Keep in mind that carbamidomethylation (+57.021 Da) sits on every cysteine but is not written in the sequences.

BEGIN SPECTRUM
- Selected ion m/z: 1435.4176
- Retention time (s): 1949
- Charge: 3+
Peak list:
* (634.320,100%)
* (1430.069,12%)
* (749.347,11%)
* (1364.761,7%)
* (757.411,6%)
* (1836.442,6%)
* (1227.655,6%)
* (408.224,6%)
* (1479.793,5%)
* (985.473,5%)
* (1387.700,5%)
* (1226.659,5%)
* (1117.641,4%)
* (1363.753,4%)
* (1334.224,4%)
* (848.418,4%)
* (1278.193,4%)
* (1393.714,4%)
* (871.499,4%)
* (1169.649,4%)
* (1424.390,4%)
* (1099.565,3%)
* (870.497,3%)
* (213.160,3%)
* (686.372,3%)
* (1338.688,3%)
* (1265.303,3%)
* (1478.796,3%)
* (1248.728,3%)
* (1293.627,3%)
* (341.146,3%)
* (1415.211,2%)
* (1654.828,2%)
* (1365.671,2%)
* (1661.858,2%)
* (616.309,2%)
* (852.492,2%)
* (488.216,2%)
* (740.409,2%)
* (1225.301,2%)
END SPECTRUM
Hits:
1) VLTSLGDAIKHLDDLKGTFAQLSELHCDKLHVDPENFK - 0.90
Formula: C191H303N51O60S
Intensity explained: 69%
Cleavages seen: 13 of 37
Observed mass: 4303.231 Da
Order not fixed by the main ion series: V1-L2, T3-D7, K10-L12, L15-D28, K29-L30, P34-E35, N36-K38
Peak identities: 213.16 -> b2, 341.15 -> internal PEN, 408.22 -> y3, 488.22 -> internal PENF, 616.31 -> y5-H2O, 634.32 -> y5, 686.37 -> b7, 749.35 -> y6, 757.41 -> b8, 848.42 -> y7, 852.49 -> b9-H2O, 870.50 -> b9, 871.50 -> b9 M+1, 985.47 -> y8, 1117.64 -> b11-H2O, 1226.66 -> y10, 1227.66 -> y10 M+1, 1248.73 -> b12, 1363.75 -> b13, 1478.80 -> b14

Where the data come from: Sample source (organism): Homo sapiens. The sample: clinical group: histologically normal; time: fetal; material: ovary; extract: basic reversed-phase peptide fractionation; method: basic reversed-phase fractionation, LTQ Orbitrap Velos; fraction: 03. Digested with trypsin. Fragmentation mode: HCD.